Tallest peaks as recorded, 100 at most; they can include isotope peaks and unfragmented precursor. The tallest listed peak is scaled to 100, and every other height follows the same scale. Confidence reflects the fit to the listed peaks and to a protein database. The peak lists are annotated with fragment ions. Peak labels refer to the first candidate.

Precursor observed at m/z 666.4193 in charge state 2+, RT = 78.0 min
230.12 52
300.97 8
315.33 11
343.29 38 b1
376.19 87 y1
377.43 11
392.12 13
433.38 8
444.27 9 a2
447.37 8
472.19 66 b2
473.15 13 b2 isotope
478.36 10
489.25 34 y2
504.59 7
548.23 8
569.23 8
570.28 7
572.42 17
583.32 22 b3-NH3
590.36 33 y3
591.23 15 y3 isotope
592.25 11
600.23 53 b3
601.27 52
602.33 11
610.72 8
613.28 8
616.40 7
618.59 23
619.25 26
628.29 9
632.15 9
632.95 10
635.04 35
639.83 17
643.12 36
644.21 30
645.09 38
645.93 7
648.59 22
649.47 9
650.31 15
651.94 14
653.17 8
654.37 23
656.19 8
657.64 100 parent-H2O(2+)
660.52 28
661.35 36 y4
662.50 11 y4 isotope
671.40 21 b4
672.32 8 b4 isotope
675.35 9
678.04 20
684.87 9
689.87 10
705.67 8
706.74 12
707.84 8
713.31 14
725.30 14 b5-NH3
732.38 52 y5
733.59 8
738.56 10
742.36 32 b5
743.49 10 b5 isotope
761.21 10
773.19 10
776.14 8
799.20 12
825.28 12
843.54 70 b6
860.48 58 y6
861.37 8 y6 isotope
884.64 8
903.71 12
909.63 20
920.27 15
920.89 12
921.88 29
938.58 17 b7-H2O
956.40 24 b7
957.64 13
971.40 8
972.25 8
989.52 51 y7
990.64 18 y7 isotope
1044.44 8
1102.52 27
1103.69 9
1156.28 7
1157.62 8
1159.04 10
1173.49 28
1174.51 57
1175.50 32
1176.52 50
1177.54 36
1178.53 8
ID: [+229.1629]-LEQAATLK[+229.1629] (high, 99%)
Modified residues: a TMT 6/10/11-plex tag on the N-terminus and a TMT 6/10/11-plex tag on K8 | Calculated mass: 1330.8226 Da | Mass error: +1.1 ppm | Bond coverage: 7 of 7 | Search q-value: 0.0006 | Order taken from the database: none

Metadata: The study's record names Homo sapiens and Mus musculus. Conditions of this sample: material: hippocampus; tmt channels: Ubqln2 knockout and wild type littermates mixed; method: TMT10-plex SPS-MS3, Orbitrap Fusion; fraction: 10. Cleaved with trypsin. Acquired with CID fragmentation. Fragment tolerance: 0.5 m/z.